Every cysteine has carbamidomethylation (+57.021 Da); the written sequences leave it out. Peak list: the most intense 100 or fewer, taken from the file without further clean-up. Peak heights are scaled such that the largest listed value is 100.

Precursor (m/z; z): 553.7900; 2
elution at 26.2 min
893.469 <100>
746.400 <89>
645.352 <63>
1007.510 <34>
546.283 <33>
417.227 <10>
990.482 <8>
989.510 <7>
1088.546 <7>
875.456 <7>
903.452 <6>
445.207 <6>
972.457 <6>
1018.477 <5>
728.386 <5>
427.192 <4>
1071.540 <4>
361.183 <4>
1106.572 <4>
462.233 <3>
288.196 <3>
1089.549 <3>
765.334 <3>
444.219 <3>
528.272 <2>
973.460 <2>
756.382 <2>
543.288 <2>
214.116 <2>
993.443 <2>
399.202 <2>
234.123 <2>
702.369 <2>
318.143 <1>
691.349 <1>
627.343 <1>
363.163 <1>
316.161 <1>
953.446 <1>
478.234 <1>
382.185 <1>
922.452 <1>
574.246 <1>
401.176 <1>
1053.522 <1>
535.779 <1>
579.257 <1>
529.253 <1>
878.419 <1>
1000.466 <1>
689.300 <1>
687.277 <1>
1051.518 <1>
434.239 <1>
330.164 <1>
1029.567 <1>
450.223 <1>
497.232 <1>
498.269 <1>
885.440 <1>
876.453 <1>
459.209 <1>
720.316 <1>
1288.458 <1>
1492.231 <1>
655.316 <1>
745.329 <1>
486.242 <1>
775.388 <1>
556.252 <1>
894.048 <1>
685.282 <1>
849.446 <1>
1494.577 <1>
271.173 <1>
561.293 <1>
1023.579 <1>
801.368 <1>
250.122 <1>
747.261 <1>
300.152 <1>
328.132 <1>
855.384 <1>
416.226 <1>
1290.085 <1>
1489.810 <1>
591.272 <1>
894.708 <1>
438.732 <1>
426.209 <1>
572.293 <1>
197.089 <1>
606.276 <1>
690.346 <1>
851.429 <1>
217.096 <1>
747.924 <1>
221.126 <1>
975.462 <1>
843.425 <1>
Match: VNFTVEEIR (confidence 99%)
Elemental formula: C49H79N13O16 | Calculated monoisotopic mass: 1105.5768 Da | Error: -10.2 ppm | Intensity explained: 80% | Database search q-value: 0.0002 | Organism: Periconia digitata
Peak labels: 288.196 y2 +IR, 546.283 y4 +EE, 645.352 y5 +V, 746.400 y6 +T, 893.469 y7 +F, 1007.510 y8 +N, 214.116 b2 +VN, 361.183 b3 +F, 462.233 b4 +T, 561.293 b5 +V, 690.346 b6 +E, 271.173 y2-NH3, 528.272 y4-H2O, 529.253 y4-NH3, 627.343 y5-H2O, 728.386 y6-H2O, 875.456 y7-H2O, 438.732 y7-NH3++, 989.510 y8-H2O, 990.482 y8-NH3, 197.089 b2-NH3, 444.219 b4-H2O, 445.207 b4-NH3, 543.288 b5-H2O, 801.368 b7-H2O, 434.239 a4, 1106.572 precursor, 330.164 int(TVE), 363.163 int(NFT), 459.209 int(TVEE), 876.453 y7-H2O isotope

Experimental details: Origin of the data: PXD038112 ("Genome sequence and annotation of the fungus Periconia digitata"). Organism of origin: Periconia digitata. Proteolytic enzyme: trypsin. The mass spectrometer used for acquisition was timsTOF Pro.